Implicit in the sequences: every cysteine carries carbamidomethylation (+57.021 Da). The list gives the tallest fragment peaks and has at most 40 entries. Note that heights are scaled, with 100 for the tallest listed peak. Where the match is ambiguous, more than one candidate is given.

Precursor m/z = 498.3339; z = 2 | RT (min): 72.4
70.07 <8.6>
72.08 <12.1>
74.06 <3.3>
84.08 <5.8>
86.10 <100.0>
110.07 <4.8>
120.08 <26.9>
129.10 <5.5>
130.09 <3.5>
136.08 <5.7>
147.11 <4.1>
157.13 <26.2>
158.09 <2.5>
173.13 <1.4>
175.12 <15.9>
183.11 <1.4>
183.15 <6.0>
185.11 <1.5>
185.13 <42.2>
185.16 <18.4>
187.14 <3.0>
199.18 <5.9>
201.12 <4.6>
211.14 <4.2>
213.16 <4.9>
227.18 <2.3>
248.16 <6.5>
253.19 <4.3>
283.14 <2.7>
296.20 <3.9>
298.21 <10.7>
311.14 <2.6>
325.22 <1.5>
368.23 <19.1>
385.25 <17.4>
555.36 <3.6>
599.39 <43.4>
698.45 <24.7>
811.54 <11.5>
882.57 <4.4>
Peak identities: imm. P 70.07, imm. V 72.08, imm. T 74.06, imm. L/I 86.10, a2 157.13, y1-NH3 158.09, int(VT-CO) 173.13, y1 175.12, int(VT-H2O) 183.11, int(IP-CO) 183.15, b2 185.13, int(LV-CO) 185.16, int(VT) 201.12, int(IP) 211.14, int(LV) 213.16, b3 298.21, y3-NH3 368.23, y3 385.25, y5 599.39, y6 698.45, y7 811.54
Top candidate: LALVTIPIR
Confidence: 99%
Competing matches: none
PTMs: none
Elemental formula: C47H86N12O11
Mass error: -0.7 ppm
Intensity explained: 79%
Bonds covered: 5 of 8
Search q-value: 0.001
Order taken from the database: L1-A2, T5-I6, P7-I8

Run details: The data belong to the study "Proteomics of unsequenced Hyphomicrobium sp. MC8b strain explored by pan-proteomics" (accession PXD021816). The sample was obtained from Hyphomicrobium sp. MC8b. Experimental condition: strain: MC8b; material: cells; medium: mineral minimal medium; time: exponential phase; genome: PRJEB40967. The protease used was trypsin. Run on Q Exactive HF.